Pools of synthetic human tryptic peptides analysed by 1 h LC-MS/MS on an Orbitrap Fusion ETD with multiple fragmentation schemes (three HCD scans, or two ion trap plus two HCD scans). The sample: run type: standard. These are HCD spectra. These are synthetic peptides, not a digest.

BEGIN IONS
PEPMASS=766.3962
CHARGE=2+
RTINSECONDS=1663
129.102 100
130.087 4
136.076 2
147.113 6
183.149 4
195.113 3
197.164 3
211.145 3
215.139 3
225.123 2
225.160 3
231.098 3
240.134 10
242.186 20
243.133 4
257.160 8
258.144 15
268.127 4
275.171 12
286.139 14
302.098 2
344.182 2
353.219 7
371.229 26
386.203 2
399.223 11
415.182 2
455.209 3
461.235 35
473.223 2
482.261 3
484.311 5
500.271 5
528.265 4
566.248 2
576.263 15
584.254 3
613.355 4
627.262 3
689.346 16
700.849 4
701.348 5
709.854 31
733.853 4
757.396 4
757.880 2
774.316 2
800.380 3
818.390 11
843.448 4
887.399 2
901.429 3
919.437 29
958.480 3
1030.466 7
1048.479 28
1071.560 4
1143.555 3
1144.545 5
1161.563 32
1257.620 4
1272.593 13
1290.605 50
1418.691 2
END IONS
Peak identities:
| m/z | ion |
|---|---|
| 147.113 | y(1) +K |
| 275.171 | y(2) +Q |
| 461.235 | y(4) +GE |
| 576.263 | y(5) +D |
| 689.346 | y(6) +L |
| 818.390 | y(7) +E |
| 919.437 | y(8) +T |
| 1048.479 | y(9) +E |
| 1161.563 | y(10) +L |
| 1290.605 | y(11) +E |
| 1418.691 | y(12) +K |
| 709.854 | y(12)(2+) |
| 242.186 | b(2) +IK |
| 371.229 | b(3) +E |
| 484.311 | b(4) +L |
| 613.355 | b(5) +E |
| 843.448 | b(7) +TE |
| 1071.560 | b(9) +LD |
| 1257.620 | b(11) +GE |
| 129.102 | y(1)-18 |
| 130.087 | y(1)-17 |
| 257.160 | y(2)-18 |
| 258.144 | y(2)-17 |
| 386.203 | y(3)-18 |
| 800.380 | y(7)-18 |
| 901.429 | y(8)-18 |
| 1030.466 | y(9)-18 |
| 1143.555 | y(10)-18 |
| 1144.545 | y(10)-17 |
| 1272.593 | y(11)-18 |
| 700.849 | y(12)-18(2+) |
| 225.160 | b(2)-17 |
| 353.219 | b(3)-18 |
| 757.396 | p-18(2+) |
| 757.880 | p-17(2+) |
| 215.139 | int. EL-28 |
| 225.123 | int. EL-18 |
| 231.098 | int. ET |
| 243.133 | int. EL |
| 286.139 | int. LDG |
| 302.098 | int. DGE |
| 344.182 | int. LET |
| 415.182 | int. ELDG |
| 473.223 | int. ELET |
| 500.271 | int. KELE |
| 701.348 | y(12)-18(2+) M+1 |
Proposed peptides:
- IKELETELDGEQK - 99%
Mods: none | Molecular formula: C65H110N16O26 | Error: +0.1 ppm | Intensity explained: 89% | Cleavages seen: 11 of 12 | Neutral mass: 1530.778 Da | Order not fixed by the main ion series: G10-E11